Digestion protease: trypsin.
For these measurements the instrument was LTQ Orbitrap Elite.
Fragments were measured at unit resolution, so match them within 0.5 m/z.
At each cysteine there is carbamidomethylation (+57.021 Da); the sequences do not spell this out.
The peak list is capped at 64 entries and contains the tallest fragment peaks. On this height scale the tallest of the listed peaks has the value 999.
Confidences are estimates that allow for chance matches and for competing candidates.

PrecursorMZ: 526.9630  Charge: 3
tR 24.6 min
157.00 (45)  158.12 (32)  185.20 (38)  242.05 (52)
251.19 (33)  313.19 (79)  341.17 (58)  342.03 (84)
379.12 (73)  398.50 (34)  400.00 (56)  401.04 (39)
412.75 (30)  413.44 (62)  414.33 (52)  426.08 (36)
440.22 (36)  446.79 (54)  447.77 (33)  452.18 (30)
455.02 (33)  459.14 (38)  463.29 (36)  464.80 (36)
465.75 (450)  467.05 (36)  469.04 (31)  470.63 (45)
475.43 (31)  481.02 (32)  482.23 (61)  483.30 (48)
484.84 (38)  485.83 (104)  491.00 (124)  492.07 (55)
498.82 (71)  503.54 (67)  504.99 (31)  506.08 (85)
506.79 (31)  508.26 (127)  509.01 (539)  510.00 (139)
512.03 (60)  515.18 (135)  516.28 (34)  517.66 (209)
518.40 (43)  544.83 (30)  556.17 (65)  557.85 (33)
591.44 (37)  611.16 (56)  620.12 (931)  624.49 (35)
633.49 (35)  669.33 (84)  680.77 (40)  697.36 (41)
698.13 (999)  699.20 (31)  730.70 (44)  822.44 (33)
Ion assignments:
b_2: 185.20
b_3: 242.05
b_4: 341.17
y_9 3+: 342.03
y_14 3+: 465.75
y_12 2+: 620.12
y_13 2+: 669.33
y_14 2+: 698.13
b_9: 822.44
Peptide matches:
- ALGVGASHELKAQAAR [firm]
Monoisotopic mass: 1577.8638 Da | Matched intensity: 44% | Observed mass: 1577.867 Da